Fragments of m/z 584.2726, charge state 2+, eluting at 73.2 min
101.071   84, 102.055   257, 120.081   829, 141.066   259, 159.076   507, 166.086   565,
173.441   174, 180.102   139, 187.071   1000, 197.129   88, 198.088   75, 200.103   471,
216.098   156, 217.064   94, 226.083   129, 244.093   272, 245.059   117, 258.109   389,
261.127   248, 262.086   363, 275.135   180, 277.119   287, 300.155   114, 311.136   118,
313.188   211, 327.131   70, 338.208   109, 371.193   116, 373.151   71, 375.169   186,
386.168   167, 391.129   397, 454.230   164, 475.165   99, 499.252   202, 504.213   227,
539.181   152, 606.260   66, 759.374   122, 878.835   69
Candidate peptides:
- GEAQLLM[Oxidation]NEF, probability 99%
Mods: oxidation on M7; Elemental formula: C50H78N12O18S; Calculated mass: 1166.5278 Da; Error: +2.5 ppm; Explained intensity: 77%; Cleavages seen: 6 of 9; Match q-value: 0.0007; From protein: Peptidyl-prolyl cis-trans isomerase FKBP5 (FKBP5, Q13451); Measured neutral mass: 1166.531 Da
Peak annotations: 166.09 [y1 +F], 187.07 [b2 +GE], 258.11 [b3 +A], 386.17 [b4 +Q], 499.25 [b5 +L], 759.37 [b7 +LM[Oxidation]], 277.12 [y2-H2O], 539.18 [y4-NH3], 159.08 [a2], 200.10 [AQ internal], 216.10 [NE-CO internal], 226.08 [NE-H2O internal], 244.09 [NE internal], 261.13 [LM[Oxidation] internal], 262.09 [M[Oxidation]N internal], 313.19 [AQL internal], 375.17 [LM[Oxidation]N internal], 391.13 [M[Oxidation]NE internal], 504.21 [LM[Oxidation]NE internal], 101.07 [Imm-Q], 102.06 [Imm-E], 120.08 [Imm-F]

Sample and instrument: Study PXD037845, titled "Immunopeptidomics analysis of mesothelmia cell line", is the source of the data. The biological source of the sample is Homo sapiens. Cryomilled cells lysed in IGEPAL buffer; HLA-I complexes captured with W6/32 antibody, eluted with 10% acetic acid, RP-HPLC fractionated into 48 fractions concatenated to 10; nanoLC C18 Orbitrap Fusion DDA, HCD, no enzyme. Keep in mind that nobody digested this sample with a protease before measuring it. Mass spectrometer: Orbitrap Fusion.